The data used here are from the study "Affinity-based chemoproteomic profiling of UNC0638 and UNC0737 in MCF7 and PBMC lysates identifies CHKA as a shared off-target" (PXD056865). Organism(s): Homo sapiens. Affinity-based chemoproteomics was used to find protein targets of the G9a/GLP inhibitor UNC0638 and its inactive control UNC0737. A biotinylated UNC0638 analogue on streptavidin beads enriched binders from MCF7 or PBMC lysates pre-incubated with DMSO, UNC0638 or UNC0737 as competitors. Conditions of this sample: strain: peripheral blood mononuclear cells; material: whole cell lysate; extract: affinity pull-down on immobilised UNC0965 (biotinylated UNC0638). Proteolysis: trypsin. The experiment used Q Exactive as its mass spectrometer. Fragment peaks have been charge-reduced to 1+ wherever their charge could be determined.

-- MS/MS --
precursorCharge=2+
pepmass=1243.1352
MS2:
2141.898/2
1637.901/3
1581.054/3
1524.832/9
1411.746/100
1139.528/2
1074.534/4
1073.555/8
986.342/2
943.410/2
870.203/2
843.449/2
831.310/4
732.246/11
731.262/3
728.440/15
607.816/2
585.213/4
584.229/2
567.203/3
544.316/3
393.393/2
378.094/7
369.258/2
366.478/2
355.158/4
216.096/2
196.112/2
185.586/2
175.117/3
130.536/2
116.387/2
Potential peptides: {"QSGVDDM(+15.99)VLLPQITEDAIAANLR": "probable"}
Modified residues: oxidation on M7
Molecular formula: C105H177N29O38S
Error: +1.1 ppm
Explained intensity: 85%
Backbone bonds with an ion: 9 of 22
Taxon: Homo sapiens
Precursor neutral mass: 2484.256 Da
Order taken from the database: Q1-S2, G3-V8, P11-I13, T14-E15, A17-I18, A19-L22
Annotation: 1411.746: y13; 728.440: y7; 732.246: b7-NH3; 1524.832: y14; 1073.555: y10; 378.094: int DDM(+15.99); 585.213: b6-NH3; 831.310: b8-NH3; 355.158: b4-NH3; 731.262: b7-H2O; 544.316: y5; 1637.901: y15; 175.117: y1; 584.229: b6-H2O; 216.096: b2; 943.410: b9-H2O; 843.449: y8